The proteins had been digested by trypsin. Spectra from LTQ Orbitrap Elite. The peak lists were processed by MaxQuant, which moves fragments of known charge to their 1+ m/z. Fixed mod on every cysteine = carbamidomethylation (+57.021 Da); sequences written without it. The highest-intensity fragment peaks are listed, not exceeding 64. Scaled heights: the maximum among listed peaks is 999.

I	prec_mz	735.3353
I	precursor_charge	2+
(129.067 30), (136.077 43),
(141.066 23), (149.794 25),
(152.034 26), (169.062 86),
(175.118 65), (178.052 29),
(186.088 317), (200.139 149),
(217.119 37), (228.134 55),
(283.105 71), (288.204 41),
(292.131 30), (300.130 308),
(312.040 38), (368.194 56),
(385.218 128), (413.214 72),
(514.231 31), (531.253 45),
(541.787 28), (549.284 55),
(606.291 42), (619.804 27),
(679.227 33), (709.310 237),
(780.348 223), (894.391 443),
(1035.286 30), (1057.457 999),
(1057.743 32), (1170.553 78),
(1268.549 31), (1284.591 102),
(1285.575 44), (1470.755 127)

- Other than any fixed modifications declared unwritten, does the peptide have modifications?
  Nope.

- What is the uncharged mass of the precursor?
  (m/z − 1.00728) × 2 = 1468.656 Da.

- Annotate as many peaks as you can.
  - y1, 175.118
- y2, 288.204
- y4, 549.284
- y5, 709.310
- y6, 780.348
- y7, 894.391
- y8, 1057.457
- y9, 1170.553
- y10, 1284.591
- b2, 186.088
- b3, 300.130
- b4, 413.214
- b2-NH3, 169.062
- b3-NH3, 283.105
- a4, 385.218
- internal-NI-CO, 200.139
- internal-NI, 228.134
- imm Y, 136.077

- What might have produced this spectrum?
  #1 GQNIYNACCTLR [high]

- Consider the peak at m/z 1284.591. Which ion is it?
  The ion observed at m/z 1284.591 is y10. It represents the last 10 residues (NIYNACCTLR), charge 1+.